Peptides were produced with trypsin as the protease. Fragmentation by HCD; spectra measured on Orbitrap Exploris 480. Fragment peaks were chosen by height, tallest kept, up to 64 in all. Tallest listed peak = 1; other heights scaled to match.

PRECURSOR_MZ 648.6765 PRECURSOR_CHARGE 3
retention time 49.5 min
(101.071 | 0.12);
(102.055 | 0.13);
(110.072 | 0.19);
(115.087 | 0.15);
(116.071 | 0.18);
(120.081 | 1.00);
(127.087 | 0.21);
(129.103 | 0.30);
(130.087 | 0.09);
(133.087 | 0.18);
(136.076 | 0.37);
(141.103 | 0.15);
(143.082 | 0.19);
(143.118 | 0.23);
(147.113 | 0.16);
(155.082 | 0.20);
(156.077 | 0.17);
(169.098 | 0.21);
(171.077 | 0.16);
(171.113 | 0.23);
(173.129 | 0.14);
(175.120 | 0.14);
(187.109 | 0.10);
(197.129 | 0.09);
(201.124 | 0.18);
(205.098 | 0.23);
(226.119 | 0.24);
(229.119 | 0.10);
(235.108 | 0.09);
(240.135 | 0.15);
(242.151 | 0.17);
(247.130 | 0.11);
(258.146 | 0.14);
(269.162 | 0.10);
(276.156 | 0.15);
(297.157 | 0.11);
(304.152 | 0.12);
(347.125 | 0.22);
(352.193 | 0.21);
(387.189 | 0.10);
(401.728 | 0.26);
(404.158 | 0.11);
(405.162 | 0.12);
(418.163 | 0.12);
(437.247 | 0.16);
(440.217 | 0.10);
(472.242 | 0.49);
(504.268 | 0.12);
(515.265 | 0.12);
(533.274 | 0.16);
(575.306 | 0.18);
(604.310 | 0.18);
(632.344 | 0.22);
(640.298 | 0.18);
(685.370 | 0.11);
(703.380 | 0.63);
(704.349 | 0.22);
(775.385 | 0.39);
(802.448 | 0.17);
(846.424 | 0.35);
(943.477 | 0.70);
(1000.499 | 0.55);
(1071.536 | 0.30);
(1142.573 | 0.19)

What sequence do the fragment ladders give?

Precursor at m/z 648.6765 and 3+, hence neutral mass 1943.008 Da.

y series from the C-terminal end, starting value H2O + H+ (19.018):
y1 147.113: +128.095 = K
y2 276.156: +129.043 = E
y4 504.268: +228.112 = possibly D + L/I, or E + V, or M + P (order not shown)
y5 575.306: +71.038 = A
y6 704.349: +129.043 = E
y7 775.385: +71.036 = A
y8 846.424: +71.039 = A
y9 943.477: +97.053 = P
y10 1000.499: +57.022 = G
y11 1071.536: +71.037 = A
y12 1142.573: +71.037 = A
Final y -> MH+: 801.44 = an unresolved gap

Series: b; read from: N-terminus; start: a proton (1.007):
b2 205.098: +204.091 = possibly F + G (order not shown)
b 533.274: +328.176 = an unresolved gap
b 632.344: +99.070 = V
b 703.380: +71.036 = A
b 802.448: +99.068 = V

Sequence with mass gaps: {204.091}{328.176}VAVAAGPAAEA{228.112}EK.

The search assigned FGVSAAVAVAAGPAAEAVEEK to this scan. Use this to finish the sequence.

The gap of 204.091 is FG, calculated 204.090.
The gap of 328.176 is VSAA, calculated 328.175.
The gap of 228.112 is VE, calculated 228.111.
Its calculated mass is 1943.000 Da, and the precursor gives 1943.008.

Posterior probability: 0.99
Ions assigned: y1 at 147.113, y2 at 276.156, y4 at 504.268, y5 at 575.306, y6 at 704.349, y7 at 775.385, y8 at 846.424, y9 at 943.477, y9++ at 472.242, y10 at 1000.499, y11 at 1071.536, y12 at 1142.573, b2 at 205.098, b6 at 533.274, b7 at 632.344, b8 at 703.380, b9 at 802.448, y1-H2O at 129.103, y1-NH3 at 130.087, y2-H2O at 258.146, y3-H2O at 387.189, b6-H2O at 515.265, b8-H2O at 685.370, int(AA-CO) at 115.087, int(GP-CO) at 127.087, int(PA-CO) at 141.103, int(AA) at 143.082, int(AV-CO) at 143.118, int(GP) at 155.082, int(PA) at 169.098, int(AV) at 171.113, int(VS) at 187.109, int(VE-CO) at 201.124, int(AGP) at 226.119, int(VE) at 229.119, int(PAA) at 240.135, int(AAV) at 242.151, int(AAGP) at 297.157, int(PAAEA) at 440.217, imm(E) at 102.055, imm(F) at 120.081